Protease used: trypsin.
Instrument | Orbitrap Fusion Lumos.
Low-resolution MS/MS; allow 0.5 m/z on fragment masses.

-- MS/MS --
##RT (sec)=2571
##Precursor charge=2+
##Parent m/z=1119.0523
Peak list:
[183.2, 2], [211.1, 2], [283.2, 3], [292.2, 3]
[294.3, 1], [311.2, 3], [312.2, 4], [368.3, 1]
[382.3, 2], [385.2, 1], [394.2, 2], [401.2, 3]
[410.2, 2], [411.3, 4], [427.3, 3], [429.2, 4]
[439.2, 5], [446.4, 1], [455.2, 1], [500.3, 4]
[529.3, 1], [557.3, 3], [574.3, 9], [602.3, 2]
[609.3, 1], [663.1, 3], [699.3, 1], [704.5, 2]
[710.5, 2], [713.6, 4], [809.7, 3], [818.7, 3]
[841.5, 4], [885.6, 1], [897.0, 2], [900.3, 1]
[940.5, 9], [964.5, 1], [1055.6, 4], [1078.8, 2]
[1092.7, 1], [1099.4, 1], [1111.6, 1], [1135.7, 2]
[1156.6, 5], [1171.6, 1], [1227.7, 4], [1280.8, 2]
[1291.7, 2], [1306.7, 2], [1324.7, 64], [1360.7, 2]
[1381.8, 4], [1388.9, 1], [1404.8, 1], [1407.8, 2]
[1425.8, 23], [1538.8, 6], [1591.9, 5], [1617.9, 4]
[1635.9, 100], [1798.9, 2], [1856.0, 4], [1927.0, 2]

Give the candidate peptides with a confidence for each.
FYAGYPITPATDVMTYLTGR (almost certain, 99%)

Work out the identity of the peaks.
446.4  y4
609.3  y5
710.5  y6
841.5  y7
940.5  y8
1055.6  y9
1156.6  y10
1227.7  y11
1324.7  y12
663.1  y12++
1425.8  y13
713.6  y13++
1538.8  y14
1635.9  y15
818.7  y15++
1798.9  y16
1856.0  y17
311.2  b2
439.2  b4
602.3  b5
699.3  b6
429.2  y4-NH3
1306.7  y12-H2O
704.5  y13-H2O++
1617.9  y15-H2O
283.2  a2
411.3  a4
574.3  a5

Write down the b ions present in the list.
b2, b4, b5 and b6.

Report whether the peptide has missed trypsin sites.
It has none.